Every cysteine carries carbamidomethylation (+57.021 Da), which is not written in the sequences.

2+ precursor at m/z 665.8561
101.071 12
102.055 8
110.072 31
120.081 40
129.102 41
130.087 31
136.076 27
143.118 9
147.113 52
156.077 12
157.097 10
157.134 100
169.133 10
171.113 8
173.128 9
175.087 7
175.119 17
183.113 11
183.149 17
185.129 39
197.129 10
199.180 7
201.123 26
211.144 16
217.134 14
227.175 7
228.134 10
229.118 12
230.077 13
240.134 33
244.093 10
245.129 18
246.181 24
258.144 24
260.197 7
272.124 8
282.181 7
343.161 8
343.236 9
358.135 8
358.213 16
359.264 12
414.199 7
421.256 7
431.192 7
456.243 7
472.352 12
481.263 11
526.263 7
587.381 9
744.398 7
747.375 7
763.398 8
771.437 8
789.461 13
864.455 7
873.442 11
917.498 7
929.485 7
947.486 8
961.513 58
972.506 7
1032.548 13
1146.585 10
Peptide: ALNDQW[+15.9949]DLLVK (probable)
Modified residues: oxidation on W6
Theoretical neutral mass: 1329.6929 Da
Matched intensity: 40%
Backbone bonds with an ion: 9 of 10
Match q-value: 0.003
Protein match: Spectrin alpha chain (spc-1, Q21408)
Species: Caenorhabditis elegans
Residues the ladder does not order: A1-L2
Ions assigned:
101.071	imm Q
129.102	y1-H2O
130.087	y1-NH3
147.113	y1
157.134	a2
185.129	b2
246.181	y2
343.161	internal LND
358.135	internal NDQ
359.264	y3
414.199	b4
431.192	internal W[+15.9949]DL
472.352	y4
587.381	y5
771.437	y6-H2O
789.461	y6
917.498	y7
1032.548	y8
1146.585	y9

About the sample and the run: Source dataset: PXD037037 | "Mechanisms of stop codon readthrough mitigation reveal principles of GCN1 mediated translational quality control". Species listed for the study: Caenorhabditis elegans and Homo sapiens. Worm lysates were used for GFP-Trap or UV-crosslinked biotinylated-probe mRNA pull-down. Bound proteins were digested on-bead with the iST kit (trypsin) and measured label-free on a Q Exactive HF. Protease: trypsin. Instrument used: Q Exactive HF. Fragmentation used: HCD.